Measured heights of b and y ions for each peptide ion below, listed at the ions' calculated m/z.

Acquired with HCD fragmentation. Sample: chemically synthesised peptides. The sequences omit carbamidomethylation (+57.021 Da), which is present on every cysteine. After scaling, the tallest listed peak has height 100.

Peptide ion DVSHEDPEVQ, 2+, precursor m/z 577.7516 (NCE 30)
147.08 ; intensité 100 <y1>
215.10 ; intensité 2 <b2>
246.14 ; intensité 32 <y2>
390.66 ; intensité 2 <b7++>
439.19 ; intensité 7 <b4>
455.18 ; intensité 3 <b8++>
472.24 ; intensité 3 <y4>
504.72 ; intensité 1 <b9++>
568.24 ; intensité 16 <b5>
683.26 ; intensité 46 <b6>
780.32 ; intensité 4 <b7>
909.36 ; intensité 61 <b8>
940.40 ; intensité 1 <y8>
1008.43 ; intensité 27 <b9>

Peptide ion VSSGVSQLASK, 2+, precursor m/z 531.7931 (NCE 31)
147.11 ; intensité 23 <y1>
187.11 ; intensité 56 <b2>
234.14 ; intensité 20 <y2>
274.14 ; intensité 1 <b3>
305.18 ; intensité 16 <y3>
331.16 ; intensité 18 <b4>
366.72 ; intensité 6 <y7++>
418.27 ; intensité 11 <y4>
430.23 ; intensité 19 <b5>
438.74 ; intensité 13 <y9++>
482.26 ; intensité 7 <y10++>
546.32 ; intensité 11 <y5>
633.36 ; intensité 93 <y6>
732.43 ; intensité 21 <y7>
789.45 ; intensité 39 <y8>
876.48 ; intensité 100 <y9>
963.51 ; intensité 64 <y10>

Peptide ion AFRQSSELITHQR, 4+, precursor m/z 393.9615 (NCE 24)
175.12 ; intensité 6 <y1>
188.11 ; intensité 2 <b3++>
219.11 ; intensité 4 <b2>
220.62 ; intensité 10 <y3++>
252.14 ; intensité 4 <b4++>
256.49 ; intensité 1 <y6+++>
271.15 ; intensité 25 <y4++>
295.66 ; intensité 4 <b5++>
303.18 ; intensité 16 <y2>
327.69 ; intensité 27 <y5++>
328.51 ; intensité 2 <y8+++>
339.17 ; intensité 2 <b6++>
375.21 ; intensité 11 <b3>
384.23 ; intensité 35 <y6++>
403.69 ; intensité 1 <b7++>
440.24 ; intensité 47 <y3>
448.75 ; intensité 22 <y7++>
452.24 ; intensité 66 <y11+++>
460.24 ; intensité 1 <b8++>
492.27 ; intensité 27 <y8++>
501.27 ; intensité 100 <y12+++>
503.27 ; intensité 11 <b4>
535.78 ; intensité 11 <y9++>
541.28 ; intensité 92 <y4>
590.30 ; intensité 8 <b5>
654.37 ; intensité 31 <y5>
677.34 ; intensité 5 <b6>
767.45 ; intensité 7 <y6>
806.38 ; intensité 5 <b7>
896.49 ; intensité 1 <y7>
919.46 ; intensité 2 <b8>

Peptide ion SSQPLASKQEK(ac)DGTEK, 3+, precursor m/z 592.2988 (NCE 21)
175.07 ; intensité 3 <b2>
303.13 ; intensité 5 <b3>
596.30 ; intensité 4 <y10++>
631.81 ; intensité 4 <y11++>
688.36 ; intensité 3 <y12++>
736.88 ; intensité 100 <y13++>
800.91 ; intensité 6 <y14++>

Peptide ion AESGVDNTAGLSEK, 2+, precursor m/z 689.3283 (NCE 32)
147.11 ; intensité 22 <y1>
201.09 ; intensité 60 <b2>
276.16 ; intensité 9 <y2>
288.12 ; intensité 12 <b3>
345.14 ; intensité 13 <b4>
363.19 ; intensité 47 <y3>
444.21 ; intensité 6 <b5>
476.27 ; intensité 9 <y4>
517.26 ; intensité 3 <y10++>
533.29 ; intensité 44 <y5>
589.29 ; intensité 4 <y12++>
604.33 ; intensité 37 <y6>
705.38 ; intensité 25 <y7>
819.42 ; intensité 36 <y8>
902.39 ; intensité 2 <b10>
934.45 ; intensité 100 <y9>
1033.52 ; intensité 15 <y10>
1090.54 ; intensité 26 <y11>
1177.57 ; intensité 46 <y12>

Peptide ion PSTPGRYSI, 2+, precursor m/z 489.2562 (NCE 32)
132.10 ; intensité 7 <y1>
185.09 ; intensité 17 <b2>
219.13 ; intensité 4 <y2>
286.14 ; intensité 5 <b3>
346.69 ; intensité 21 <y6++>
397.21 ; intensité 2 <y7++>
595.32 ; intensité 10 <y5>
596.32 ; intensité 3 <b6>
692.37 ; intensité 100 <y6>
793.42 ; intensité 32 <y7>
880.45 ; intensité 57 <y8>

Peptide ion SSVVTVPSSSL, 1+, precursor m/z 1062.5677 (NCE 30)
175.07 ; intensité 3 <b2>
219.13 ; intensité 2 <y2>
274.14 ; intensité 12 <b3>
306.17 ; intensité 6 <y3>
373.21 ; intensité 11 <b4>
393.20 ; intensité 3 <y4>
474.26 ; intensité 14 <b5>
490.25 ; intensité 100 <y5>
573.32 ; intensité 4 <b6>
589.32 ; intensité 8 <y6>

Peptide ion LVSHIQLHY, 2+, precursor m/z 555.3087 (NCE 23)
182.08 ; intensité 11 <y1>
213.16 ; intensité 22 <b2>
300.19 ; intensité 3 <b3>
319.14 ; intensité 16 <y2>
405.72 ; intensité 16 <y6++>
432.22 ; intensité 6 <y3>
437.25 ; intensité 9 <b4>
449.23 ; intensité 100 <y7++>
464.77 ; intensité 74 <b8++>
498.77 ; intensité 21 <y8++>
550.33 ; intensité 11 <b5>
560.28 ; intensité 13 <y4>
673.37 ; intensité 17 <y5>
678.39 ; intensité 8 <b6>
791.48 ; intensité 21 <b7>
810.43 ; intensité 10 <y6>
897.46 ; intensité 63 <y7>
928.54 ; intensité 2 <b8>

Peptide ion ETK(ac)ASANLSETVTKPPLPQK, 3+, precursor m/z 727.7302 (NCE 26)
147.11 ; intensité 4 <y1>
231.10 ; intensité 3 <b2>
372.22 ; intensité 15 <y3>
401.20 ; intensité 6 <b3>
472.24 ; intensité 3 <b4>
504.32 ; intensité 1 <y9++>
554.84 ; intensité 4 <y10++>
582.36 ; intensité 1 <y5>
619.36 ; intensité 2 <y11++>
662.88 ; intensité 13 <y12++>
679.41 ; intensité 31 <y6>
719.42 ; intensité 9 <y13++>
776.44 ; intensité 23 <y14++>
807.51 ; intensité 6 <y7>
811.96 ; intensité 34 <y15++>
855.48 ; intensité 100 <y16++>
890.99 ; intensité 77 <y17++>
908.56 ; intensité 17 <y8>
976.05 ; intensité 16 <y18++>
1007.62 ; intensité 7 <y9>
1108.67 ; intensité 10 <y10>
1237.72 ; intensité 6 <y11>
1324.75 ; intensité 8 <y12>

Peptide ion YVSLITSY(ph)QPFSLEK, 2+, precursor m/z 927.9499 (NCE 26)
147.11 ; intensité 5 <y1>
263.14 ; intensité 6 <b2>
276.16 ; intensité 4 <y2>
350.17 ; intensité 15 <b3>
389.24 ; intensité 4 <y3>
463.26 ; intensité 4 <b4>
476.27 ; intensité 10 <y4>
576.34 ; intensité 13 <b5>
640.28 ; intensité 4 <y10++>
696.83 ; intensité 5 <y11++>
720.39 ; intensité 22 <y6>
796.88 ; intensité 6 <y13++>
848.45 ; intensité 6 <y7>
1091.48 ; intensité 13 <y8>
1178.51 ; intensité 39 <y9>
1279.56 ; intensité 100 <y10>
1392.64 ; intensité 37 <y11>
1592.76 ; intensité 6 <y13>

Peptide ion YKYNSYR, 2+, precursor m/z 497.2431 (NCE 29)
175.12 ; intensité 4 <y1>
292.17 ; intensité 16 <b2>
338.18 ; intensité 1 <y2>
415.71 ; intensité 25 <y6++>
425.21 ; intensité 8 <y3>
455.23 ; intensité 6 <b3>
539.26 ; intensité 18 <y4>
702.32 ; intensité 100 <y5>
830.42 ; intensité 6 <y6>